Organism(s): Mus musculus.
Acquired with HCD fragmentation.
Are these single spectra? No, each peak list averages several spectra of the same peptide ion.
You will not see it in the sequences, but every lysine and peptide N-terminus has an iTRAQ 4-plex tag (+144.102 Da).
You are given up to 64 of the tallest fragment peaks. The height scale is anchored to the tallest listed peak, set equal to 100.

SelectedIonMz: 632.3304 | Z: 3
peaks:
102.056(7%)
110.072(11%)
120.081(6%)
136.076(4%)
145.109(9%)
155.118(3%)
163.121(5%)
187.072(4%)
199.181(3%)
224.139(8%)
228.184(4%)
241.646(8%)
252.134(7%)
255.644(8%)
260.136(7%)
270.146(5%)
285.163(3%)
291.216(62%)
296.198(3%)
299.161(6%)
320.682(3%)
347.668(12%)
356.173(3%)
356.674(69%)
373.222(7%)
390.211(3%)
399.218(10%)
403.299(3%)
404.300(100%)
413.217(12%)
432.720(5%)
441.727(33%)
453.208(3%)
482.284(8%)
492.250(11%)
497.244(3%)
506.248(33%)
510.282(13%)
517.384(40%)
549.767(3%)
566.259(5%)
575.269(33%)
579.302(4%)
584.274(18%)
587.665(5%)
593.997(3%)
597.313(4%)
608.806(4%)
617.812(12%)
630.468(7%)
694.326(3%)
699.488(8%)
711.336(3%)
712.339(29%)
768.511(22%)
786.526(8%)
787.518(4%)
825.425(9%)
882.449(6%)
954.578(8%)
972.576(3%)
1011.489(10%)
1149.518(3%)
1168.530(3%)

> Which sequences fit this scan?
DLHSDLGESS(+79.97)LILK
Probability: 90%
Lower-ranked matches: DLHSDLGES(+79.97)SLILK (5%)
Same sequence; the site is what is uncertain.

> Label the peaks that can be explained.
ion	m/z
y2	404.300
b5²⁺	356.674
y1	291.216
y3	517.384
b8²⁺	506.248
b7²⁺	441.727
b5	712.339
b10-H3PO4²⁺	584.274
b3	510.282
b5-H2O²⁺	347.668
b6²⁺	413.217
immonium H	110.072
b8	1011.489
cleaved tag	145.109
b6	825.425
a3	482.284
y5-H3PO4	699.488
y6-H3PO4	786.526
b3²⁺	255.644
y4	630.468
b1	260.136
immonium E	102.056
b2	373.222
b7	882.449
b4²⁺	299.161
b7-H2O²⁺	432.720
b4-H2O	579.302
b4	597.313
y6-H3PO4 iso1	787.518
int(GE)	187.072
b5-H2O	694.326
b9²⁺	549.767
int(LHSD)	453.208
b8-H2O²⁺	497.244